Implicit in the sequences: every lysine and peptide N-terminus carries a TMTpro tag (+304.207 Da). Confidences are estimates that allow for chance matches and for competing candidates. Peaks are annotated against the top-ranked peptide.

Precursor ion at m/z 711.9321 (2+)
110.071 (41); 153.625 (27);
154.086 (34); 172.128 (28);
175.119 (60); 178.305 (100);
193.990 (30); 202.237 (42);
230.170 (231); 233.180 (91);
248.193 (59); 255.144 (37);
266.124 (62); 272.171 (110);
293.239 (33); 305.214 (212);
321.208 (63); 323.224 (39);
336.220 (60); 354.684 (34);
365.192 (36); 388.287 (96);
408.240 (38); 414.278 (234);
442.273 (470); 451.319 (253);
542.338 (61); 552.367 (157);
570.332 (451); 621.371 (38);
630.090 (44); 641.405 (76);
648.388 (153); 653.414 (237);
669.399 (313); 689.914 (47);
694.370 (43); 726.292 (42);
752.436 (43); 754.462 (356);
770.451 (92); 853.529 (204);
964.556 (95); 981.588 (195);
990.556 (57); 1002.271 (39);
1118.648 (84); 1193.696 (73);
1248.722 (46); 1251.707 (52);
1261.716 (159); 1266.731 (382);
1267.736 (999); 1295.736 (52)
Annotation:
110.071	imm H
305.214	cleaved tag
414.278	a(1)+
442.273	b(1)+
451.319	y(1)+
542.338	a(2)+
552.367	y(2)+
570.332	b(2)+
641.405	a(3)+
653.414	y(3)+
669.399	b(3)+
752.436	b(4)-H2O+
754.462	y(4)+
770.451	b(4)+
853.529	y(5)+
964.556	y(6)-NH3+
981.588	y(6)+
Candidate peptides:
- HQVTTTK (almost certain, 99%)
Mods: only the fixed ones; Calculated mass: 1421.8488 Da; Error: +0.6 ppm; Protein's organism: Mus musculus; Precursor neutral mass: 1421.850 Da; Residues whose order the peaks leave open: none

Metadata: Species: Mus musculus. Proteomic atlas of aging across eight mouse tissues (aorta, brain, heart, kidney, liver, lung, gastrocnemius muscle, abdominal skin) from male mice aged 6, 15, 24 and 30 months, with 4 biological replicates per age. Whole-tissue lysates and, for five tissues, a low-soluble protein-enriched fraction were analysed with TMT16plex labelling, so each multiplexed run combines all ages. Proteolysis: trypsin. For these measurements the instrument was Orbitrap Fusion Lumos.